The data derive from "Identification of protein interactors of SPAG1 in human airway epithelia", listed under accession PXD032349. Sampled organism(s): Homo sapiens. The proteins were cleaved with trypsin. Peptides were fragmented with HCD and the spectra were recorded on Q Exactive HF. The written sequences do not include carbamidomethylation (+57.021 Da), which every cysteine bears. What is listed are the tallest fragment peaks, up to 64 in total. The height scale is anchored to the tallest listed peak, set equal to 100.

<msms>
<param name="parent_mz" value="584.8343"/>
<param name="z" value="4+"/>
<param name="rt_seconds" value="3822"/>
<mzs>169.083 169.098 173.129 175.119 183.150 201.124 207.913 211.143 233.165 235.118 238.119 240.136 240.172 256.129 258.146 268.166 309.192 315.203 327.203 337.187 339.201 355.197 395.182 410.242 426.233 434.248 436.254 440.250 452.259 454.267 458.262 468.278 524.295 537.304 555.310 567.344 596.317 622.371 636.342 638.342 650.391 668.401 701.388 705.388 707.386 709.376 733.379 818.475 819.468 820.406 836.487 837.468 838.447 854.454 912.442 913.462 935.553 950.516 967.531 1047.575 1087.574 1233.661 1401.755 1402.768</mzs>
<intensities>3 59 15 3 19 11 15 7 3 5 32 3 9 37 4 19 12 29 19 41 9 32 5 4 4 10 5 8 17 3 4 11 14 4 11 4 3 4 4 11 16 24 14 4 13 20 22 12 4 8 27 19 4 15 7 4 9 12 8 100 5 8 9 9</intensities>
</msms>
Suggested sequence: EKLSPIPAVPASVPLQAWHPAK (confidence 99%)
Calculated mass: 2335.3052 Da
Error: +1.2 ppm
Source protein: Sperm-associated antigen 1 (SPAG1, Q07617)
Residues: 578-599
Neutral mass: 2335.308 Da
Order taken from the database: E1-K2, L3-S4, P7-A8, P10-A11, S12-V13, L15-Q16, P20-K22
Marked peaks: internal PA at 169.098, internal PI-CO at 183.150, y2-NH3 at 201.124, internal PI at 211.143, internal HP at 235.118, internal PAS-H2O at 238.119, b2-H2O at 240.136, internal PAS at 256.129, b2 at 258.146, internal PAV at 268.166, y3 at 315.203, internal PLQ at 339.201, y6²⁺ at 355.197, internal AWH at 395.182, b8-NH3²⁺ at 410.242, y4-H2O at 434.248, internal PAVPA at 436.254, b4-H2O at 440.250, y4 at 452.259, b4 at 458.262, b9²⁺ at 468.278, y9²⁺ at 524.295, b5-H2O at 537.304, b5 at 555.310, internal PLQAW at 596.317, y5 at 638.342, b6-H2O at 650.391, b6 at 668.401, y13²⁺ at 701.388, y6 at 709.376, internal PLQAWH at 733.379, b8-H2O at 818.475, b8-NH3 at 819.468, y7-NH3 at 820.406, b8 at 836.487, b9 at 935.553, y8 at 950.516, y9 at 1047.575, y11 at 1233.661, y13 at 1401.755, y13 13C at 1402.768